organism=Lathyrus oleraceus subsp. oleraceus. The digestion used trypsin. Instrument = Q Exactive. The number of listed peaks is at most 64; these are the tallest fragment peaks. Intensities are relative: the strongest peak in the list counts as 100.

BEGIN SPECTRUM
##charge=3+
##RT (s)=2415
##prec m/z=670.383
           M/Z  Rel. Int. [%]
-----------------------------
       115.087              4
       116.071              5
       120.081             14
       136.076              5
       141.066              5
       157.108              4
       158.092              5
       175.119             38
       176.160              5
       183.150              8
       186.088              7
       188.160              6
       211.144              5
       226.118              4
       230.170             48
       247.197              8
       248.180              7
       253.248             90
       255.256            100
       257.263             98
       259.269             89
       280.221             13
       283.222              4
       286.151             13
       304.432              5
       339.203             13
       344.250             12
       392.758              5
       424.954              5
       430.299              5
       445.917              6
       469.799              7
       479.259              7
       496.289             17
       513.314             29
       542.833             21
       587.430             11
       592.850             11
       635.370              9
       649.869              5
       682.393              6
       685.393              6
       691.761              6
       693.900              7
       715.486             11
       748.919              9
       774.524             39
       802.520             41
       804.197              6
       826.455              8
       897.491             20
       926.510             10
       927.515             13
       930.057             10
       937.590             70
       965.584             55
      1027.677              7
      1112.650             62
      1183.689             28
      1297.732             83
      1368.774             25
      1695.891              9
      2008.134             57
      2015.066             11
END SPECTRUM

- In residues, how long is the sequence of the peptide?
  It contains 13 residues.

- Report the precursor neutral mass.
  2008.127 Da, calculated as (m/z − 1.00728) × 3.

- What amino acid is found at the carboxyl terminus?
  R = arginine.

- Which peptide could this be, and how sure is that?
  [TMT6plex]-K[TMT6plex]QSYFANAQPLQR - 0.99

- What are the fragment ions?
  1297.73 = b7; 937.59 = a4; 1112.65 = b5; 965.58 = b4; 230.17 = tag ion; 802.52 = b3; 774.52 = a3; 175.12 = y1; 513.31 = y4; 1183.69 = b6; 1368.77 = b8; 897.49 = y8; 496.29 = y4-NH3; 120.08 = F immonium; 339.20 = int. QPL; 286.15 = y2-NH3; 715.49 = b2; 587.43 = b1; 748.92 = b9++; 826.46 = y7; 136.08 = Y immonium; 392.76 = b3-H2O++; 158.09 = y1-NH3; 157.11 = y1-H2O

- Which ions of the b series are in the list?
  b1, b2, b3, b4, b5, b6, b7, b8 and b9.

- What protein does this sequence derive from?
  Cupin type-1 domain-containing protein (KIW84_033460, A0A9D5B356, Pisum sativum), residues 448 to 460 (other genes whose proteins hold it: 6).

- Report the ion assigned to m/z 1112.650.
  m/z 1112.650 corresponds to b5, i.e. the first 5 residues (KQSYF), charge 1+.

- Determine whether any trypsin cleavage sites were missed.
  missed=1; after K1.